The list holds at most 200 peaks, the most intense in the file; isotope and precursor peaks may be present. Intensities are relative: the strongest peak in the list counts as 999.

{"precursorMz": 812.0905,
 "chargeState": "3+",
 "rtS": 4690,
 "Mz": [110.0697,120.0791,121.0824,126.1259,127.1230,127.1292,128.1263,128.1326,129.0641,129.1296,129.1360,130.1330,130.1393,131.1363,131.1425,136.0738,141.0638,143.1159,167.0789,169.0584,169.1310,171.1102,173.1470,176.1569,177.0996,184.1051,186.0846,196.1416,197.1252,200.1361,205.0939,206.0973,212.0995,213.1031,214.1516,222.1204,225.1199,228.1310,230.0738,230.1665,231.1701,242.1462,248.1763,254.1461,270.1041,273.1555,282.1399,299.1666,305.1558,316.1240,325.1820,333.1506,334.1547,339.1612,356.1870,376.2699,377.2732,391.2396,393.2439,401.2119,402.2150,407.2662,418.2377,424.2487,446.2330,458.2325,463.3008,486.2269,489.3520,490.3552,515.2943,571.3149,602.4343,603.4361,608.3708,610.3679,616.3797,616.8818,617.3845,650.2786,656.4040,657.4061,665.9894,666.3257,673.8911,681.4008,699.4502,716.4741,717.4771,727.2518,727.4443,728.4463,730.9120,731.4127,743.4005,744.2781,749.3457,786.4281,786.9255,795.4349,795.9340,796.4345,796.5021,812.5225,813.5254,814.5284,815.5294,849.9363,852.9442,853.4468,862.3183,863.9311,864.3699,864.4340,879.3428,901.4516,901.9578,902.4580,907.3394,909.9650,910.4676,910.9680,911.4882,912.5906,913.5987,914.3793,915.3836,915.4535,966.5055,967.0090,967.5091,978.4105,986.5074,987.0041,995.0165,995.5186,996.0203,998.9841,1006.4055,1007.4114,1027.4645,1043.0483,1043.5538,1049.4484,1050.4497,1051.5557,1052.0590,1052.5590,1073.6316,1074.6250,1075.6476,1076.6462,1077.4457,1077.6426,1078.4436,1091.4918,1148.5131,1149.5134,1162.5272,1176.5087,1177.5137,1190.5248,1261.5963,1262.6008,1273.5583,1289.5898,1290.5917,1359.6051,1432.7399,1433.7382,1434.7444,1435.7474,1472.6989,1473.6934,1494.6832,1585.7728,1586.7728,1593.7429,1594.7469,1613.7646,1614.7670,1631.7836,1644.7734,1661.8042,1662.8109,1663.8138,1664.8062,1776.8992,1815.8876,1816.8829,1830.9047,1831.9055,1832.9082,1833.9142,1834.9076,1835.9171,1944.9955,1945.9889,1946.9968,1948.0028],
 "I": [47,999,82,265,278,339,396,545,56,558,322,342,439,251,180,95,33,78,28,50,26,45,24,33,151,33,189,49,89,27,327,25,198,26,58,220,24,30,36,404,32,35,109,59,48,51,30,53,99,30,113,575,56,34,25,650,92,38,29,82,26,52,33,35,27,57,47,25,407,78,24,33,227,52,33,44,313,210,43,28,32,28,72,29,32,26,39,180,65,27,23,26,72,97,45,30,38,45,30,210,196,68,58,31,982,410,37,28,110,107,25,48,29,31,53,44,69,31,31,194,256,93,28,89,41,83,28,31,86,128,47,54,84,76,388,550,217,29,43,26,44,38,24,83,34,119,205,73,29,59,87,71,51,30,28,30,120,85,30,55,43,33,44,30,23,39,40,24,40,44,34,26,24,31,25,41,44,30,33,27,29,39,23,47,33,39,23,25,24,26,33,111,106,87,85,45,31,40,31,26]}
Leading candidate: FGQLGLNDENDRYVPNLLK(+229.16) (confidence 99%)
Modified residues: a TMT 6/10/11-plex tag on K19 | Molecular formula: C106[13C]4H173N28[15N]O33 | Monoisotopic mass: 2433.2855 Da | Intensity explained: 71% | Backbone bonds with an ion: 17 of 18 | From protein: Probable E3 ubiquitin-protein ligase HERC4 (Herc4, Q6PAV2)
Ions assigned: 120.08: Imm-F, 121.08: Imm-F iso1, 126.13: reporter ion, 127.12: reporter ion, 127.13: reporter ion, 128.13: reporter ion, 128.13: reporter ion, 129.13: reporter ion, 129.14: reporter ion, 130.13: reporter ion, 130.14: reporter ion, 131.14: reporter ion, 131.14: reporter ion, 136.07: Imm-Y, 143.12: LG-CO internal, 169.13: VP-CO internal, 171.11: LG internal, 177.10: a2, 184.11: PN-CO internal, 186.08: GQ internal, 197.13: VP internal, 200.14: LN-CO internal, 205.09: b2, 206.10: b2 iso1, 212.10: PN internal, 213.10: PN internal iso1, 214.15: QL-CO internal, 228.13: LN internal, 230.07: ND internal, 230.17: cleaved tag, 231.17: cleaved tag iso1, 242.15: QL internal, 299.17: GQL internal, 305.16: a3, 316.12: b3-NH3, 325.18: PNL internal, 333.15: b3, 334.15: b3 iso1, 356.19: GQLG internal, 376.27: y1, 377.27: y1 iso1, 407.27: y5²⁺, 418.24: a4, 424.25: VPNL internal, 446.23: b4, 486.23: b5-NH3, 489.35: y2, 490.36: y2 iso1, 602.43: y3, 603.44: y3 iso1, 616.38: y8²⁺, 616.88: y8²⁺ iso1, 617.38: y8²⁺ iso2, 673.89: y9²⁺, 699.45: y4-NH3, 716.47: y4, 717.48: y4 iso1, 730.91: y10²⁺, 731.41: y10²⁺ iso1, 786.43: y11-H2O²⁺, 786.93: y11-H2O²⁺ iso1, 795.43: y11²⁺, 795.93: y11²⁺ iso1, 796.43: y11²⁺ iso2, 796.50: y5-NH3, 852.94: y12²⁺, 853.45: y12²⁺ iso1, 901.45: y13-NH3²⁺, 901.96: y13-NH3²⁺ iso1, 902.46: y13-NH3²⁺ iso2, 909.97: y13²⁺, 910.47: y13²⁺ iso1, 910.97: y13²⁺ iso2, 912.59: y6, 913.60: y6 iso1, 966.51: y14²⁺, 967.01: y14²⁺ iso1, 967.51: y14²⁺ iso2, 986.51: y15-NH3²⁺, 987.00: y15-NH3²⁺ iso1, 995.02: y15²⁺, 995.52: y15²⁺ iso1, 996.02: y15²⁺ iso2, 1043.05: y16-NH3²⁺, 1043.55: y16-NH3²⁺ iso1, 1051.56: y16²⁺, 1052.06: y16²⁺ iso1, 1052.56: y16²⁺ iso2, 1075.65: y7, 1076.65: y7 iso1, 1077.64: y7 iso2, 1359.61: b12

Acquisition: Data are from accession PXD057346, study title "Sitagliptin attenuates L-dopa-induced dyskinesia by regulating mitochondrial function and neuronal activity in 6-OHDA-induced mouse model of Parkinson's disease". The sample derives from Mus musculus. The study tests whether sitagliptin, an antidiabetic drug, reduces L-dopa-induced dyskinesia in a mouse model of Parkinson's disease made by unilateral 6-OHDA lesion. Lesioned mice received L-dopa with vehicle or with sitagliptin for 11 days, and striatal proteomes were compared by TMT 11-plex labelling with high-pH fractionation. Recorded for this sample: run type: fraction series; material: striatum; mixed conditions: vehicle + L-dopa and sitagliptin + L-dopa; fraction: fraction 01. Digestion protease: trypsin. Peptides were fragmented with HCD and the spectra were recorded on Orbitrap Exploris 240.